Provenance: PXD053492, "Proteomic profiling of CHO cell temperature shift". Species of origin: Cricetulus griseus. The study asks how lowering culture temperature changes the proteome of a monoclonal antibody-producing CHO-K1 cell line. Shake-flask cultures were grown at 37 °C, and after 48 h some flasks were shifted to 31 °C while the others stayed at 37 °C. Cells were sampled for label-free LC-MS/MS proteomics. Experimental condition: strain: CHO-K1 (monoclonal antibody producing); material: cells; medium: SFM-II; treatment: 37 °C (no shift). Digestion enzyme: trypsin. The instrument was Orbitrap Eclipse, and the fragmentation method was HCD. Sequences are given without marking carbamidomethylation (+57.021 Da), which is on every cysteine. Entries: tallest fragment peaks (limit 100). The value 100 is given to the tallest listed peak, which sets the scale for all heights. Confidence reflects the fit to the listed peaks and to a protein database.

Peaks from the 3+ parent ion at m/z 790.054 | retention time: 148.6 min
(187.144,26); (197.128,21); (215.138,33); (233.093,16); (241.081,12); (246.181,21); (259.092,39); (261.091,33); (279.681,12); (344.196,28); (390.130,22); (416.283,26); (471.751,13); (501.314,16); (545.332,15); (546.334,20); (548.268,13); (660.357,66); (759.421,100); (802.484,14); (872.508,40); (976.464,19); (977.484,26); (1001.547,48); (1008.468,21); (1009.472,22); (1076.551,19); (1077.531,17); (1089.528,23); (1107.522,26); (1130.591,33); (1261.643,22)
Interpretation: ITFLDAW(diox)EVMEELVDEGLVK
Est. probability: 0.80
Observed mass: 2367.140 Da
What each peak is: 187.144 a2 | 197.128 b2-H2O | 215.138 b2 | 233.093 internal ME-CO | 241.081 internal EE-H2O | 246.181 y2 | 259.092 internal EE | 261.091 internal ME | 344.196 b3-H2O | 390.130 internal MEE | 416.283 y4 | 545.332 y5 | 660.357 y6 | 759.421 y7 | 872.508 y8 | 1001.547 y9 | 1008.468 b8 | 1009.472 b8 M+1 | 1077.531 y18++ | 1089.528 b9-H2O | 1107.522 b9 | 1130.591 y10 | 1261.643 y11